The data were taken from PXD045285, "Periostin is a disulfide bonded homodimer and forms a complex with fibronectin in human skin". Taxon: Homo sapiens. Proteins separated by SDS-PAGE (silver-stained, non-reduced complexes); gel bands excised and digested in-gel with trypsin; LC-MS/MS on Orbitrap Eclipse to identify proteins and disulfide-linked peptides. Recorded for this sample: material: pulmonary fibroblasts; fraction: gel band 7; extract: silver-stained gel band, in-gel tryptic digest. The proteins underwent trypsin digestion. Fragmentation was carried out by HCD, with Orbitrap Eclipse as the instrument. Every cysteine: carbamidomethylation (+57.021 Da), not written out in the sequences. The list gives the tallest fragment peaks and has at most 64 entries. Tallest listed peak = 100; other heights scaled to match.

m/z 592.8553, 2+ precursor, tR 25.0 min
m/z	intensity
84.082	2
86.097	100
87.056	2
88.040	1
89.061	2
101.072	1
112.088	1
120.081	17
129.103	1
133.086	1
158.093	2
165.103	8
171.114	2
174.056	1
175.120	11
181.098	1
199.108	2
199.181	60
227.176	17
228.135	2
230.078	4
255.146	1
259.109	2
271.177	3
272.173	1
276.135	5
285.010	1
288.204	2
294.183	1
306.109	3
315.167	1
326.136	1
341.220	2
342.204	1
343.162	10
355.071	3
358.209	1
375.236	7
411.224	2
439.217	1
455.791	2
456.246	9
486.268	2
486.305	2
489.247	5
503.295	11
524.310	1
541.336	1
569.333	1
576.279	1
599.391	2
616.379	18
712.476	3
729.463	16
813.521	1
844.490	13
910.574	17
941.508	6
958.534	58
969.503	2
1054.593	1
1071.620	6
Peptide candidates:
#1 IINDLLQSLR: 99%
Modified residues: none
Elemental formula: C52H93N15O16
Monoisotopic mass: 1183.6925 Da
Precursor error: +3.0 ppm
Matched intensity: 80%
Bond coverage: 9 of 9
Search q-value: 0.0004
Protein's organism: Homo sapiens
Neutral mass: 1183.696 Da
Marked peaks:
86.10  imm. L/I
87.06  imm. N
88.04  imm. D
101.07  imm. Q
112.09  imm. R-NH3
158.09  y1-NH3
175.12  y1
199.18  a2
227.18  b2
228.14  int IN
230.08  int ND
271.18  y2-NH3
288.20  y2
341.22  b3
342.20  int DLL
343.16  int IND
358.21  y3-NH3
375.24  y3
439.22  b4-NH3
456.25  b4
486.27  y4-NH3
503.30  y4
541.34  a5
569.33  b5
616.38  y5
729.46  y6
844.49  y7
941.51  y8-NH3
958.53  y8
1054.59  y9-NH3
1071.62  y9
Likely interfering peptide: FQPTLLTLPR, charge 2, m/z 593.36; its peaks: y2 272.17, b2 276.14, y4 486.31, y5 599.39, y6 712.48, y7 813.52, y8 910.57